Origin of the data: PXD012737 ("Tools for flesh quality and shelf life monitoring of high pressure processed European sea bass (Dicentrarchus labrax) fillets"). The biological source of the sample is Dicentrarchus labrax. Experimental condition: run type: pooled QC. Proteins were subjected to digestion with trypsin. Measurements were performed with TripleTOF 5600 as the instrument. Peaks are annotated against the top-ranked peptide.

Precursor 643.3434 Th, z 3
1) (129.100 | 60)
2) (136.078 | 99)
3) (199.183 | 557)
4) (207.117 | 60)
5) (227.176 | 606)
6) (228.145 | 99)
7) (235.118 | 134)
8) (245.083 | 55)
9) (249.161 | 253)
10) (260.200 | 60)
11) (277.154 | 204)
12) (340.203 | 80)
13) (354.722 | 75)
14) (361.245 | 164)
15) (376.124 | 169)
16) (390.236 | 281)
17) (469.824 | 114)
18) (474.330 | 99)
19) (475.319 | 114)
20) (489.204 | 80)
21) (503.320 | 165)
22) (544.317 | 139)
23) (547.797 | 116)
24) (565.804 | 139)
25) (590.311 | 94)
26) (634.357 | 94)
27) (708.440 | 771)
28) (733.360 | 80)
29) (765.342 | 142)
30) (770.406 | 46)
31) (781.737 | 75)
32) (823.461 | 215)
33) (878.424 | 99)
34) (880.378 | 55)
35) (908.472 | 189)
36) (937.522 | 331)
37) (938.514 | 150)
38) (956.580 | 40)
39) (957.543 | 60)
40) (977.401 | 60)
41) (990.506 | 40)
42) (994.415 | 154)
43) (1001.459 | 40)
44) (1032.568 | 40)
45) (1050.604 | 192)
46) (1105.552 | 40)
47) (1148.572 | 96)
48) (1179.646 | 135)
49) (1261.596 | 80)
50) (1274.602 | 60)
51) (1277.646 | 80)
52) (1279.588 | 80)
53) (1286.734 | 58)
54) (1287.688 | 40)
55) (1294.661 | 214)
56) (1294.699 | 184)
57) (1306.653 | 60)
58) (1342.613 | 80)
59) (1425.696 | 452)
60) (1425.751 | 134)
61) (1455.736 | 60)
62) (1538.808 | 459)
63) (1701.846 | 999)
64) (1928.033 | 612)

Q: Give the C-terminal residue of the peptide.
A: Lysine, symbol K.

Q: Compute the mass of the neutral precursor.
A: The value is 1927.008 Da, the product of (m/z − 1.00728) and 3.

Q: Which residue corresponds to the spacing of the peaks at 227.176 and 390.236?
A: That is a gap of 163.060, so it matches tyrosine (Y) (residue mass 163.063).

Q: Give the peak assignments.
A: 260.200 is y2; 361.245 is y3; 474.330 is y4; 708.440 is y6; 354.722 is y6++; 823.461 is y7; 937.522 is y8; 1050.604 is y9; 1179.646 is y10; 590.311 is y10++; 1294.661 is y11; 1425.696 is y12; 1538.808 is y13; 1701.846 is y14; 227.176 is b2; 390.236 is b3; 503.320 is b4; 634.357 is b5; 878.424 is b7; 1105.552 is b9; 1032.568 is y9-H2O; 1277.646 is y11-NH3; 199.183 is a2; 235.118 is PH internal; 249.161 is LY-CO internal; 277.154 is LY internal; 489.204 is LMDE internal; 136.078 is immonium Y

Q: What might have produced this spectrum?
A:
1) ILYLMDEINDPHLTIK [99%]